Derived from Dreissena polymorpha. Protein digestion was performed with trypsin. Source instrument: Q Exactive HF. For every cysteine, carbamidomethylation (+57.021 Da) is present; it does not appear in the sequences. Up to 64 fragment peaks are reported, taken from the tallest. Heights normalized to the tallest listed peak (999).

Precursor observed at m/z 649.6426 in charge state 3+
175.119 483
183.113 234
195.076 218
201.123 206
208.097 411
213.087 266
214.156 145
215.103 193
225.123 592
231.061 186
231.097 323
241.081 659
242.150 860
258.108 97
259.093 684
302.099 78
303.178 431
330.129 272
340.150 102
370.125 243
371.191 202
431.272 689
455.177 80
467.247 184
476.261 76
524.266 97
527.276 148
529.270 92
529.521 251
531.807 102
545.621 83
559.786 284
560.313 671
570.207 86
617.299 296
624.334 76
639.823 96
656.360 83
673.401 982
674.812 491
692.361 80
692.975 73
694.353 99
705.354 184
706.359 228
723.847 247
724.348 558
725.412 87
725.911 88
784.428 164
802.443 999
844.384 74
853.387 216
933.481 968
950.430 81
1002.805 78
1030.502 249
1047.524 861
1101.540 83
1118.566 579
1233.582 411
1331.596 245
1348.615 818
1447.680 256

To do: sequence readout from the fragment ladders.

The precursor, m/z 649.6426 with charge state 3+, has neutral mass 1945.906 Da.

y series (read from the C-terminus; start 19.018, water plus a proton):
y1 175.119: +156.101 = R
y2 303.178: +128.059 = Q
y3 431.272: +128.094 = K
y4 560.313: +129.041 = E
y5 673.401: +113.088 = L/I
y6 802.443: +129.042 = E
y7 933.481: +131.038 = M
y8 1047.524: +114.043 = N
y9 1118.566: +71.042 = A
y10 1233.582: +115.016 = D
y11 1348.615: +115.033 = D
y12 1447.680: +99.065 = V
Remaining mass between the last y ion and MH+: 499.23 = residues left unassigned

Take a proton (1.007) as the start and read the b series from the N-terminus:
b2 242.150: +241.143 = tentatively L/I + Q, order unknown
b3 371.191: +129.041 = E

b 371.191 plus y 1447.680 differs from the neutral mass plus two protons by 129.05 = E

Sequence with mass gaps: [241.143 Da]EEVDDANMELEKQR. Mass does not tell L from I, so L stands for either.

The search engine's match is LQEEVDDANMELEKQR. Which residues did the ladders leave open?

Gap 241.143 -> LQ (241.143)
The peptide's calculated mass is 1945.905 Da.

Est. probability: 99%
What each peak is:
802.443	y6
673.401	y5
933.481	y7
1047.524	y8
242.150	b2
1348.615	y11
431.272	y3
259.093	int(EE)
560.313	y4
241.081	int(EE-H2O)
225.123	b2-NH3
1118.566	y9
724.348	y12++
674.812	y11++
175.119	y1
303.178	y2
1233.582	y10
231.097	int(EE-CO)
617.299	y10++
559.786	y9++
330.129	int(VDD)
1447.680	y12
1030.502	y8-NH3
1331.596	y11-NH3
853.387	y14++
371.191	b3
215.103	int(VD)
231.061	int(DD)
467.247	y7++
784.428	y6-H2O
214.156	a2
258.108	int(QE)
524.266	y8++
1101.540	y9-NH3
302.099	int(DDA)
844.384	y14-H2O++